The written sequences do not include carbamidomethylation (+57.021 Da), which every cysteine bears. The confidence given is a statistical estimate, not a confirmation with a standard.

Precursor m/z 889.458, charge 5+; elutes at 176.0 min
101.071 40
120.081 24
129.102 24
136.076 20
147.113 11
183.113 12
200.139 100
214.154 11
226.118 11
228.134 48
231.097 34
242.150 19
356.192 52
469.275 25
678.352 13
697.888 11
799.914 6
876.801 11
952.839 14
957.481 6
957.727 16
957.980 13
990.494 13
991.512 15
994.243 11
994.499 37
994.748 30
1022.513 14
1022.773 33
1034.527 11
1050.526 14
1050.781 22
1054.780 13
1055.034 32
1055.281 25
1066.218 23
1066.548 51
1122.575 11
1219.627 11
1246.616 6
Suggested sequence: NLQLFMENKQPEDDLFDRLNTGILNKHLQDLMEGLTAK via the M+1 peak (prob. 0.45); NLQLFMENKQPEDDLFDRLNTGILN(+0.98)KHLQDLMEGLTAK (prob. 0.05); something unlisted (prob. 0.50)
Observed mass: 4442.254 Da (M+1 peak)
Peak labels under the best match:
101.071 40 immonium Q
120.081 24 immonium F
129.102 24 y1-H2O
136.076 20 none
147.113 11 y1
183.113 12 none
200.139 100 a2
214.154 11 none
226.118 11 none
228.134 48 b2
231.097 34 none
242.150 19 none
356.192 52 b3
469.275 25 b4
678.352 13 y12^2
697.888 11 none
799.914 6 none
876.801 11 none
952.839 14 none
957.481 6 none
957.727 16 none
957.980 13 none
990.494 13 none
991.512 15 none
994.243 11 none
994.499 37 none
994.748 30 none
1022.513 14 none
1022.773 33 none
1034.527 11 none
1050.526 14 none
1050.781 22 none
1054.780 13 none
1055.034 32 none
1055.281 25 none
1066.218 23 y28^3
1066.548 51 y28^3+i
1122.575 11 none
1219.627 11 none
1246.616 6 b10

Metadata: Material from Homo sapiens was analysed. The proteins had been digested by trypsin. MS2 fragmentation method: HCD.